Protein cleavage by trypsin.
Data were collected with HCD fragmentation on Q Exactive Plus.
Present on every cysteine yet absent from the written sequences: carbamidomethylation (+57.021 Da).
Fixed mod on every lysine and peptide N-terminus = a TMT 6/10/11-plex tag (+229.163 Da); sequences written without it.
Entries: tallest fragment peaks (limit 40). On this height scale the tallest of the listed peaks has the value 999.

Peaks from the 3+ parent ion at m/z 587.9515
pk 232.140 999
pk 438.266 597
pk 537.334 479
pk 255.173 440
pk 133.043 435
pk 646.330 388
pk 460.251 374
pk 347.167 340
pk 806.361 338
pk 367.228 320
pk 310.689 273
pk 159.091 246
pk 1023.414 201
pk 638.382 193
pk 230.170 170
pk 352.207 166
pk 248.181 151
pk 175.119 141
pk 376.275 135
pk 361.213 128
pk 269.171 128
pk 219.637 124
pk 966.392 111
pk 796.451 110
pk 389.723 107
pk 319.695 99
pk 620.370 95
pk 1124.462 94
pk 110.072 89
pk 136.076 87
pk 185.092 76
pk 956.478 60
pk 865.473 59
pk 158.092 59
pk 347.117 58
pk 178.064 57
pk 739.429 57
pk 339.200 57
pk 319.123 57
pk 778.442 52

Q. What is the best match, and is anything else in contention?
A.
1. HAVTTGCCWLDGR 99%

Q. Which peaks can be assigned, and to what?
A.
175.119: y1
232.140: y2
347.167: y3
460.251: y4
646.330: y5
806.361: y6
966.392: y7
1023.414: y8
1124.462: y9
367.228: b1
438.266: b2
219.637: b2^2
537.334: b3
269.171: b3^2
638.382: b4
319.695: b4^2
739.429: b5
796.451: b6
956.478: b7
158.092: y1-NH3
620.370: b4-H2O
310.689: b4-H2O^2
361.213: b5-H2O^2
778.442: b6-H2O
389.723: b6-H2O^2
319.123: internal CW-CO
347.117: internal CW
110.072: immonium H
133.043: immonium C(cam)
159.091: immonium W
230.170: whole tag

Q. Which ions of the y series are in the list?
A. y1, y2, y3, y4, y5, y6, y7, y8 and y9.

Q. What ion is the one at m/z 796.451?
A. The ion b6 gives the peak at m/z 796.451; it corresponds to the first 6 residues (HAVTTG), charge 1+.